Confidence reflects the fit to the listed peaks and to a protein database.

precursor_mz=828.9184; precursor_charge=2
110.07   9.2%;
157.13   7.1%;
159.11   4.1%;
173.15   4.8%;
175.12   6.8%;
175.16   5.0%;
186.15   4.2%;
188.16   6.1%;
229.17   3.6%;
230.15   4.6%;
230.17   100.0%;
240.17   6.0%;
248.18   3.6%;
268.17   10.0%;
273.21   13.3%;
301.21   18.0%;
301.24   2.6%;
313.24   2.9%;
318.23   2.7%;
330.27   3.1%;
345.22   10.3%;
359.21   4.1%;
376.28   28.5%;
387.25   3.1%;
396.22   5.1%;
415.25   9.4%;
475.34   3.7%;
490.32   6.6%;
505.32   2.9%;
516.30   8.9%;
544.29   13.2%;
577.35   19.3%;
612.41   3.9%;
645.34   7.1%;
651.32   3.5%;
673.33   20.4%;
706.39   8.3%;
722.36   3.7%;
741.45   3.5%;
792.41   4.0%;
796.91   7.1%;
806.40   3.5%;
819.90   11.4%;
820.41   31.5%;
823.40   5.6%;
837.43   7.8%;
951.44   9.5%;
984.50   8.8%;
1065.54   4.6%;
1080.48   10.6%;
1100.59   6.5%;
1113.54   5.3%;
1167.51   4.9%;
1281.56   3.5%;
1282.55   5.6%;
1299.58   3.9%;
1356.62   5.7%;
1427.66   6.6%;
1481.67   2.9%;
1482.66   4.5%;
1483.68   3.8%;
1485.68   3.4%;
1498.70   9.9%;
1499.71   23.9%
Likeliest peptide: (tmt)-ANEEFMESNK(tmt), confident
PTMs: a TMT 6/10/11-plex tag on the N-terminus and a TMT 6/10/11-plex tag on K10 | Chemical formula: C65[13C]8H115N15[15N]2O24S | Theoretical neutral mass: 1655.8231 Da | Error: -0.5 ppm | Cleavages seen: 9 of 9 | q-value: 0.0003 | Source protein: ferroxidase (CP, A0AAA9T0U0) | Location: 938-947 | Precursor neutral mass: 1655.822 Da
Peak annotations: 230.17 -> whole tag, 820.41 -> b5, 376.28 -> y1, 673.33 -> b4, 577.35 -> y3, 301.21 -> b1, 273.21 -> a1, 544.29 -> b3, 1080.48 -> b7, 951.44 -> b6, 415.25 -> b2, 516.30 -> a3, 984.50 -> y6, 706.39 -> y4, 837.43 -> y5, 645.34 -> a4, 490.32 -> y2, 1356.62 -> y9, 1113.54 -> y7, 1167.51 -> b8, 792.41 -> a5, 1281.56 -> b9, 387.25 -> a2

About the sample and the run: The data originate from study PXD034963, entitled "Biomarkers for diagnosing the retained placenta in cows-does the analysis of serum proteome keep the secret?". The sample derives from Bos taurus. Recorded for this sample: material: serum; time: 12-24 h after calving; mixed groups: retained placenta and physiologic puerperium samples plus pooled internal standard. The proteins were cleaved with trypsin. Tandem mass spectra were obtained on Q Exactive.